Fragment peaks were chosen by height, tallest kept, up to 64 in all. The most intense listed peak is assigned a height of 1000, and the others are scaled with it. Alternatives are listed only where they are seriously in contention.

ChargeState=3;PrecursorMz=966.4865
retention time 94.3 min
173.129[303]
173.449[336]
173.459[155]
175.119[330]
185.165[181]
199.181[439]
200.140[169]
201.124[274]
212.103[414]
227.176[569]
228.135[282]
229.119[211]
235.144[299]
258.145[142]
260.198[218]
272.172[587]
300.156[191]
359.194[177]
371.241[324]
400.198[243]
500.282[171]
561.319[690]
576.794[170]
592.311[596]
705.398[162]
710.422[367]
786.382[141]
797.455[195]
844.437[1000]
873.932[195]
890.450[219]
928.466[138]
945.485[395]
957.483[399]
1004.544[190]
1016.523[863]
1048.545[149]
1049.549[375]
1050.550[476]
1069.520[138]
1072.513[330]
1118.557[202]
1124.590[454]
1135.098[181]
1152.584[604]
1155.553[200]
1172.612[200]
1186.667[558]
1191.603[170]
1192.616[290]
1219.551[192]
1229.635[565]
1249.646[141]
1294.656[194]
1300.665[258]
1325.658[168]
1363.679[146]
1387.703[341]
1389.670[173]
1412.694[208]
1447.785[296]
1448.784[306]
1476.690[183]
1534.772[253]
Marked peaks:
* 175.119 = y1
* 561.319 = y5
* 844.437 = y8
* 945.485 = y9
* 1016.523 = y10
* 1172.612 = y12
* 1229.635 = y13
* 1300.665 = y14
* 1387.703 = y15
* 1534.772 = y16
* 400.198 = b3
* 1152.584 = b10
* 576.794 = b10²⁺
* 1249.646 = b11
* 1363.679 = b12
* 928.466 = y9-NH3
* 235.144 = a2
* 1124.590 = a10
* 228.135 = internal GVA
Interpretation: YVHDN(+0.98)GRLPVPNFSAGGVATPADAALMR [likely, 75%] / YVHDNGR(+0.98)LPVPNFSAGGVATPADAALMR [unlikely, 5%] / YVHDNGRLPVPN(+0.98)FSAGGVATPADAALMR [unlikely, 5%]
Neutral mass: 2896.438 Da

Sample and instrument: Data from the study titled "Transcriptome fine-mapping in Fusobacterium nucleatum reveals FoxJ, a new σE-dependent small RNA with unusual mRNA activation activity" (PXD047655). Taxon: Fusobacterium nucleatum subsp. nucleatum ATCC 23726. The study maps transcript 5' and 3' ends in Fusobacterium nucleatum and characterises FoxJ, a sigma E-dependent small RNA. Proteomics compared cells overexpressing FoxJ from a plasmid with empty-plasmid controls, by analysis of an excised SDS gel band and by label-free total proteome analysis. Sample conditions: strain: ATCC 23726; material: cells; genome: NZ_CP028109.1. Proteolysis: trypsin. For these measurements the instrument was Orbitrap Fusion and fragmentation was done by HCD.